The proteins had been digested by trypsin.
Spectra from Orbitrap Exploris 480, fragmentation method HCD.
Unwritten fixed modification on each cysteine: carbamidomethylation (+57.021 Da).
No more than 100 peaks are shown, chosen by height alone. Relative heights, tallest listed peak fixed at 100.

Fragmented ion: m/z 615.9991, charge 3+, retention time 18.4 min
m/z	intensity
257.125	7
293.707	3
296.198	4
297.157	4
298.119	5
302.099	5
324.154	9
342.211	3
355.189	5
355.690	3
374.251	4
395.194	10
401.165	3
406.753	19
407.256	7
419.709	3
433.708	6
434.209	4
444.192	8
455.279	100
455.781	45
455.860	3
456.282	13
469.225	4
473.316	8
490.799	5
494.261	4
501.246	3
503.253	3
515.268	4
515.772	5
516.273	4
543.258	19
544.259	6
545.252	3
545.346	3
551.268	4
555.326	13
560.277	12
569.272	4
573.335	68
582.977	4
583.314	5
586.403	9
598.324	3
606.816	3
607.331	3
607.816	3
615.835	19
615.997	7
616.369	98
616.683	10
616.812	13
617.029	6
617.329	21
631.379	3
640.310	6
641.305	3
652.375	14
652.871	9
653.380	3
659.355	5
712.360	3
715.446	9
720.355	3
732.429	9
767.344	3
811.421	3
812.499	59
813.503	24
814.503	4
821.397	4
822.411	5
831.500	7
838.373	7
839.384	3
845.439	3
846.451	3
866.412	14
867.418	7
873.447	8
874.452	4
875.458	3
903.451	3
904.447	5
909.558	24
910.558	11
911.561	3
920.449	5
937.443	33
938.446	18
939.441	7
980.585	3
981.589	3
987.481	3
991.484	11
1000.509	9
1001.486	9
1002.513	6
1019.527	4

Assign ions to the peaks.
455.279 y8++, 812.499 y7, 455.781 y8++ M+1, 937.443 b9, 813.503 y7 M+1, 909.558 y8, 406.753 y7++, 543.258 b5, 938.446 b9 M+1, 866.412 b8, 652.375 y12++, 456.282 y8++ M+2, 555.326 y10++, 910.558 y8 M+1, 395.194 internal PPEA, 324.154 internal PPE, 715.446 y6, 652.871 y12++ M+1, 586.403 y5, 444.192 internal PAQM[Oxidation], 873.447 b9-CH4SO, 473.316 y4, 407.256 y7++ M+1, 867.418 b8 M+1, 615.997 p+++, 939.441 b9 M+2, 544.259 b5 M+1, 640.310 b6, 583.314 y16+++ M+1, 490.799 y9++, 297.157 internal PAQ, 374.251 y3, 814.503 y7 M+2, 515.268 a5, 582.977 y16+++, 874.452 b9-CH4SO M+1, 980.585 y9, 293.707 y5++, 911.561 y8 M+2, 981.589 y9 M+1, 875.458 b9-CH4SO M+2

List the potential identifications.
* VPAQM[Oxidation]PPEAPPELVAKR, 98%